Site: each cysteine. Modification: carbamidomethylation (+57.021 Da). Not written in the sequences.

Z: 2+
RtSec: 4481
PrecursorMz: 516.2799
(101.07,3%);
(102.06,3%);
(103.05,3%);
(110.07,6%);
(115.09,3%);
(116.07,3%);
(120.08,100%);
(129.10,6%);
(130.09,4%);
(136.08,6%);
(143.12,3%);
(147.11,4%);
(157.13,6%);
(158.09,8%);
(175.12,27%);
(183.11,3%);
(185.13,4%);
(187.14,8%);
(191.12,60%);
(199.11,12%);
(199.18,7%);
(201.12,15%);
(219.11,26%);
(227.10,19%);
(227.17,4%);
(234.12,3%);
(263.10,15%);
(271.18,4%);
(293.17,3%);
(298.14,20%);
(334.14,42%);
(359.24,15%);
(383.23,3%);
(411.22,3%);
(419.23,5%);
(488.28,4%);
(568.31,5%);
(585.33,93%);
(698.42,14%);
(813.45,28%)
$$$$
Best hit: AFDIPEALR [secure]
Modified residues: none | Theoretical neutral mass: 1030.5447 Da | Precursor mass error: +0.5 ppm | Explained intensity: 85% | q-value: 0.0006 | Protein: ATP-dependent RNA helicase (Bm6864, A0A0K0JPY6) | Taxon: Brugia malayi
What each peak is: 102.06 immonium E, 120.08 immonium F, 157.13 int(AL-CO), 158.09 y1-NH3+, 175.12 y1+, 185.13 int(AL), 191.12 a2+, 199.11 int(PE-CO), 219.11 b2+, 227.10 int(PE), 263.10 int(FD), 271.18 y2-NH3+, 293.17 y5++, 298.14 int(PEA), 334.14 b3+, 359.24 y3+, 411.22 int(IPEA), 488.28 y4+, 568.31 y5-NH3+, 585.33 y5+, 698.42 y6+, 813.45 y7+

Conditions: The sample under study is from Brugia malayi. Enzyme used for proteolysis: trypsin. Instrument = Q Exactive; fragmentation = HCD.